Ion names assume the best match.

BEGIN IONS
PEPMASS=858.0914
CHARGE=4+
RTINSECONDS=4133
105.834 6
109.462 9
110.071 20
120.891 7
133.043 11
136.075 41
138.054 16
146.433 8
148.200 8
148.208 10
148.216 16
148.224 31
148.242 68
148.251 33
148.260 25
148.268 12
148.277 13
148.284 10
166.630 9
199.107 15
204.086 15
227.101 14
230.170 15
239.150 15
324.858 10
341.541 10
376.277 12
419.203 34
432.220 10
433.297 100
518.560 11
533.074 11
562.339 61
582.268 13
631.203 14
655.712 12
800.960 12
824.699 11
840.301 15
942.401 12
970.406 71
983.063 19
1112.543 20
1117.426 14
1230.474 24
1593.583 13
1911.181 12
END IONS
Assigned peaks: [(376.277, "y1 +K(+229.16)"), (433.297, "y2 +G"), (562.339, "y3 +E"), (1112.543, "y8"), (1117.426, "y16^2"), (1230.474, "y18^2 +PE"), (419.203, "b3 +RFD"), (582.268, "b4 +Y"), (970.406, "b7 +C(+57.02)DI"), (840.301, "b6-17"), (199.107, "internal PE-28"), (227.101, "internal PE"), (631.203, "internal PEC(+57.02)ED"), (110.071, "imm(H)"), (133.043, "imm(C(cam))"), (136.075, "imm(Y)"), (230.170, "tag ion")]
ID: RFDYC(+57.02)DIPEC(+57.02)EDEC(+57.02)MHC(+57.02)SGENYEGK(+229.16) (confidence 90%)
Modified residues: carbamidomethylation on C5, carbamidomethylation on C10, carbamidomethylation on C14, carbamidomethylation on C17 and a TMT 6/10/11-plex tag on K25 | Calculated monoisotopic mass: 3428.3351 Da | Explained intensity: 52% | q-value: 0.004 | Protein: Plasminogen (PLG, A0ABI7ZLQ3) | Protein's organism: Felis catus | Measured neutral mass: 3428.336 Da

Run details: Species: Felis catus. Conditions of this sample: material: kidney cortex. Cleaved with trypsin. The instrument in this experiment was Orbitrap Fusion Lumos.